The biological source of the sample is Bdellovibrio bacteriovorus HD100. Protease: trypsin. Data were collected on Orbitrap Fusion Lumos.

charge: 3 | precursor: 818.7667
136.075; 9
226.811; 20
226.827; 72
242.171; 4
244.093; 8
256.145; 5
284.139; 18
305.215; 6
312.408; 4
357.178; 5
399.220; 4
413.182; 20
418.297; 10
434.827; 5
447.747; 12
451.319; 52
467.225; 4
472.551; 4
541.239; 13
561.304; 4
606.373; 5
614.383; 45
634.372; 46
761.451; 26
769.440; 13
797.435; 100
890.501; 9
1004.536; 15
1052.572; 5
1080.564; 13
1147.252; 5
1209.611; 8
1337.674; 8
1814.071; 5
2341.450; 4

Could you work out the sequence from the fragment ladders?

Precursor record: m/z 818.7667 | charge 3+ | neutral mass 2453.278 Da.

Here is the y series, read from the C-terminus and starting from water plus a proton (19.018):
y1 451.319: +432.301 = K(+304.21)
y2 614.383: +163.064 = Y
y3 761.451: +147.068 = F
y4 890.501: +129.050 = E
y5 1004.536: +114.035 = N
The last y ion falls 1449.75 short of MH+, which corresponds to an unresolved gap

We read the b series from the N-terminus, starting from a proton (1.007):
b1 418.297: +417.290 = L/I with the terminal +304.21
b3 634.372: +216.075 = a gap that could be C + L/I, or D + T, or E + S
b4 797.435: +163.063 = Y
b6 1080.564: +283.129 = a gap that could be P + W
b7 1209.611: +129.047 = E
b8 1337.674: +128.063 = Q

Between the cleavages of b 1337.674 and y 1004.536, by the precursor mass: 113.08 = L/I

Result: (tmtpro)-L[gap 216.075]Y[gap 283.129]EQLNEFYK(tmtpro), incomplete where a mass is shown. Any L could be I.

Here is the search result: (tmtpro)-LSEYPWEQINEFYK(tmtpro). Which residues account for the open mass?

The gap of 216.075 is SE, calculated 216.075.
The gap of 283.129 is PW, calculated 283.132.
Peptide mass: 2453.276 Da (calculated).

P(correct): 99%
Explained peaks: 136.08 (imm Y) | 244.09 (internal NE) | 256.15 (internal PW-CO) | 284.14 (internal PW) | 305.22 (cleaved tag) | 357.18 (internal INE) | 413.18 (internal PWE) | 418.30 (b1) | 451.32 (y1) | 541.24 (internal PWEQ) | 606.37 (a3) | 614.38 (y2) | 634.37 (b3) | 761.45 (y3) | 769.44 (a4) | 797.44 (b4) | 890.50 (y4) | 1004.54 (y5) | 1052.57 (a6) | 1080.56 (b6) | 1209.61 (b7) | 1337.67 (b8)